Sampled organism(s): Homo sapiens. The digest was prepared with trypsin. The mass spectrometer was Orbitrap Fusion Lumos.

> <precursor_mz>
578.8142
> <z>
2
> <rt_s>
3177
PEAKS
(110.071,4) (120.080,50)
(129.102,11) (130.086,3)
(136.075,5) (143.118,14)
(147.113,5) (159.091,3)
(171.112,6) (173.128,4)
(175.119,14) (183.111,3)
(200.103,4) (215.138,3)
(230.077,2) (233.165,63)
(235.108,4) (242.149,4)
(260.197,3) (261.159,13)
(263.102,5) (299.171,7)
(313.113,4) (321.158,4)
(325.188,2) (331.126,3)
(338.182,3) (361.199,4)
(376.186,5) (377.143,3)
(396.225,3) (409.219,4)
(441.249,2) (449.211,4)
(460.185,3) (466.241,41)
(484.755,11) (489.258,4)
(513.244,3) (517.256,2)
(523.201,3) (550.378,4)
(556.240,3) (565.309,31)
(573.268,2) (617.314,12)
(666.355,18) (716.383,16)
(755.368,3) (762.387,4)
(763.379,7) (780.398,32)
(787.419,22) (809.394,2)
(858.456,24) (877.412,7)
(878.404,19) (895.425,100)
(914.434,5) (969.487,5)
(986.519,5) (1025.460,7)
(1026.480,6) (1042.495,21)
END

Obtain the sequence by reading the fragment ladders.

The neutral mass calculated from the precursor m/z 578.8142 and charge 2+ is 1155.614 Da.

Beginning at water plus a proton (19.018), read the y ions from the C-terminus:
y1 175.119: +156.101 = R
y2 361.199: +186.080 = W
y3 489.258: +128.059 = Q
y4 617.314: +128.056 = Q
y5 716.383: +99.069 = V
y6 787.419: +71.036 = A
y7 858.456: +71.037 = A
y8 986.519: +128.063 = Q
From the end of the y ladder to the whole peptide (MH+): 170.10 = possibly A + V, or G + L/I (order not shown)

With a proton (1.007) as the starting point, the b ladder from the N-terminus reads:
b2 171.112: +170.105 = possibly A + V, or G + L/I (order not shown)
b3 299.171: +128.059 = Q
b5 441.249: +142.078 = a mass that would fit A + A

Together the steps give [170.105]QAAVQQWR, with each open stretch written as its mass.

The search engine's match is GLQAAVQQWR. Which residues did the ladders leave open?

170.105 = GL (calculated 170.106)
Peptide mass: 1155.615 Da (calculated).

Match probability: 99%
Matched peaks: a2 143.12, imm(W) 159.09, b2 171.11, y1 175.12, internal AAV 242.15, b3 299.17, y2 361.20, b5 441.25, y3 489.26, y4 617.31, y5 716.38, y6 787.42, y7 858.46, y8-NH3 969.49, y8 986.52